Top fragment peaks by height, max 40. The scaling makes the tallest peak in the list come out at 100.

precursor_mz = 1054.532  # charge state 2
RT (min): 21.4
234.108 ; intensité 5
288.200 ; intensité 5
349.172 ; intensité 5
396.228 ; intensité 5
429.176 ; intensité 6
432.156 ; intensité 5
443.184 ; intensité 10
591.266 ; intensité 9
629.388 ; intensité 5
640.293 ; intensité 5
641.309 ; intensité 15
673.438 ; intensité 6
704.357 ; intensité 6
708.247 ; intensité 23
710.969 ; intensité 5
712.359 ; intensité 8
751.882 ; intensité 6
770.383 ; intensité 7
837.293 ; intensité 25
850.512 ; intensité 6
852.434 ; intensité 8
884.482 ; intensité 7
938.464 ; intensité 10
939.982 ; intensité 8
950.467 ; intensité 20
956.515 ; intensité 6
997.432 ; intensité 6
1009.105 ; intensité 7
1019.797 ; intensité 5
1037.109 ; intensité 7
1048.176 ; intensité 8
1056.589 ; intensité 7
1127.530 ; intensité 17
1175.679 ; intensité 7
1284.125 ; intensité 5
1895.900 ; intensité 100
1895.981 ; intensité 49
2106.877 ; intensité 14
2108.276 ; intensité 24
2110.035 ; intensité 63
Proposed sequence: VIPDTDAGLVEFFLDTEAR (90%)
PTMs: none
Source protein: Os04g0105700 protein (Os04g0105700, Q84VC9)
Measured neutral mass: 2107.049 Da
Residues the ladder does not order: V1-I2, P3-D6, G8-V10, E11-F13, D15-R19
Annotated peaks: 591.266 [y5], 704.357 [y6], 1127.530 [y9], 1895.900 [y17], 641.309 [b6], 712.359 [b7]

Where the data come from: The sample derives from Oryza sativa. Sample conditions: strain: Zhonghua 11; genotype: pAct::DNR1-Flag transgenic; treatment: anti-Flag co-immunoprecipitation of DNR1-Flag; extract: anti-Flag immunoprecipitate, gel band. Digestion was done with trypsin. Spectra were acquired by CID fragmentation; the instrument was autoflex.